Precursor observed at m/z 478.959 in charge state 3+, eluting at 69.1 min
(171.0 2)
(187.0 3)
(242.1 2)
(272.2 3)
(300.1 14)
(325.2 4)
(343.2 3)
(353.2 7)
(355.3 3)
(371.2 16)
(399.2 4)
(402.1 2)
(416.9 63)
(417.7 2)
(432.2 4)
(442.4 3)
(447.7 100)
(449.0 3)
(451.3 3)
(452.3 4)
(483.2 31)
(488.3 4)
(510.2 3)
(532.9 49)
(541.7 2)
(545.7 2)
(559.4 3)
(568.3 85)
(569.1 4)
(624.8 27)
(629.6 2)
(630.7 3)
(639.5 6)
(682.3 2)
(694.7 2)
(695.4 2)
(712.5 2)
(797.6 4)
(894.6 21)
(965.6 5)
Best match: ADIAVAPLT[Dehydrated]ITLVR (strong, 85%)
Elemental formula: C66H115N17O18
Theoretical neutral mass: 1433.8606 Da
Explained intensity: 75%
Bond coverage: 8 of 13
Order taken from the database: L8-I10, T11-R14
Fragment annotation:
- y4, 488.3
- y7, 797.6
- y7²⁺, 399.2
- y8, 894.6
- y8²⁺, 447.7
- y9, 965.6
- y9²⁺, 483.2
- y10²⁺, 532.9
- y11²⁺, 568.3
- y12²⁺, 624.8
- y13²⁺, 682.3
- b2, 187.0
- b3, 300.1
- b4, 371.2
- b4-H2O, 353.2
- b5-H2O, 452.3
- a3, 272.2

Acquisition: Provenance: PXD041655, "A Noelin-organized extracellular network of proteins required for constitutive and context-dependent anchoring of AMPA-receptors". Organisms in this study: Mus musculus and Rattus norvegicus. Sample details: method: Orbitrap Elite, nanoLC-MS/MS, CID top-10, positive; genotype: Noelin-1/2/3 triple knockout; treatment: affinity purification with anti-GluA1-4 antibody mix. Digested with trypsin. Frag. method: CID. Fragment tolerance: 0.5 m/z.